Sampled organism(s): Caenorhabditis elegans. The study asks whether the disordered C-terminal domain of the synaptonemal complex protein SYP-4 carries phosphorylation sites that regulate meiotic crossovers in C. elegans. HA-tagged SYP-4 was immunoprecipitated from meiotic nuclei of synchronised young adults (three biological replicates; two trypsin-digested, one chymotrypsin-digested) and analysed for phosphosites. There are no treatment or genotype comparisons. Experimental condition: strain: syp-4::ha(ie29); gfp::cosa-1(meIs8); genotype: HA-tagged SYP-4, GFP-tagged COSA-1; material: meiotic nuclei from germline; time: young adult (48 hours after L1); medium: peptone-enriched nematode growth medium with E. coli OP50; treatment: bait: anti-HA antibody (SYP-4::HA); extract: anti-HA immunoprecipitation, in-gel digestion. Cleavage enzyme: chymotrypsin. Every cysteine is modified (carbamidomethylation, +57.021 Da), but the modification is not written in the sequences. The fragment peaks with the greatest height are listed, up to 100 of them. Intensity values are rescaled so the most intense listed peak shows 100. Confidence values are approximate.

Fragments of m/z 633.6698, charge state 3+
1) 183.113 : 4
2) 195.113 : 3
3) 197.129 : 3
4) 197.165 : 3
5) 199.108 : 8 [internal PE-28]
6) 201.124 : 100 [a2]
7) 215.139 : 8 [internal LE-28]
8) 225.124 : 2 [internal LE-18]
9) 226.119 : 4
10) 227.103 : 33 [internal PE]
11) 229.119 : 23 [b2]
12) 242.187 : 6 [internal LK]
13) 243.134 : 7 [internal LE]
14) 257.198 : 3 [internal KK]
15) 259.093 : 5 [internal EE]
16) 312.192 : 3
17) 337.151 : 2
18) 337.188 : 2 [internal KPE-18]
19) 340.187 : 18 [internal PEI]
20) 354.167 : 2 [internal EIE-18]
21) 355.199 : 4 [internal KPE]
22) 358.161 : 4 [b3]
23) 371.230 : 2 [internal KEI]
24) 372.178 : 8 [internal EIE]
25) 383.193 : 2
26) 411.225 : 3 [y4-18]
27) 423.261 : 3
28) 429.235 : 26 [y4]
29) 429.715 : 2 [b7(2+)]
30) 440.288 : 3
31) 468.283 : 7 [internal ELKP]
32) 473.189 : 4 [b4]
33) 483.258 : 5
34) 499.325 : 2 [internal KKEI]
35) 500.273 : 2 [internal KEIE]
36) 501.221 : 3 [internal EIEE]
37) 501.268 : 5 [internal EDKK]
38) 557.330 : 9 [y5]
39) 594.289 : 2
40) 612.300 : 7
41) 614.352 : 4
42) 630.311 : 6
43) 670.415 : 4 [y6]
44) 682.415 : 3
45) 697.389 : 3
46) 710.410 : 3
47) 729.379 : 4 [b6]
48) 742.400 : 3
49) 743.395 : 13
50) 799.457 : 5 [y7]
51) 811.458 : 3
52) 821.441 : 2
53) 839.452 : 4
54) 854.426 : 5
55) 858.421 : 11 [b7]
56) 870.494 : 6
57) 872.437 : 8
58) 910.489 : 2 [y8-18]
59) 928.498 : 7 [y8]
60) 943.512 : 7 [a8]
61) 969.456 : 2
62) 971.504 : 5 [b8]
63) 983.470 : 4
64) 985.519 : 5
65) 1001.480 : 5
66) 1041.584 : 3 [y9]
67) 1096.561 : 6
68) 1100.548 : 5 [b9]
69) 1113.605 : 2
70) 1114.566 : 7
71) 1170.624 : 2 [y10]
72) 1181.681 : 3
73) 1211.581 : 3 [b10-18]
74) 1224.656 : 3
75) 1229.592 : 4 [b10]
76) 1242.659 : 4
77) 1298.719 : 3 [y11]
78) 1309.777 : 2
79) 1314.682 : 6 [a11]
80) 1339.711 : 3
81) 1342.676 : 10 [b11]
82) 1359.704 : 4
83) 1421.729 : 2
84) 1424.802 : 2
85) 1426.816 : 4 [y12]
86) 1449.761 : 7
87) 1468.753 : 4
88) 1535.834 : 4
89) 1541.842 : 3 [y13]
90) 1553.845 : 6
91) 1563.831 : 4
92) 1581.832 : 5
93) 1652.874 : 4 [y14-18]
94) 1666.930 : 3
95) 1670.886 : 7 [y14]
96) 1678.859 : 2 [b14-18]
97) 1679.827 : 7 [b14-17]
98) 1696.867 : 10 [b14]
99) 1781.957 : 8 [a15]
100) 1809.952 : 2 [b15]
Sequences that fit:
1. DLEDKKEIEELKPEIA - 99%
Chemical formula: C83H139N19O31
Precursor error: -0.5 ppm
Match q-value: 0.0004
Protein: Small ribosomal subunit protein RACK1 (rack-1, Q21215)
Position in protein: 266-281
Observed mass: 1897.988 Da
Termini: one end was not made by the enzyme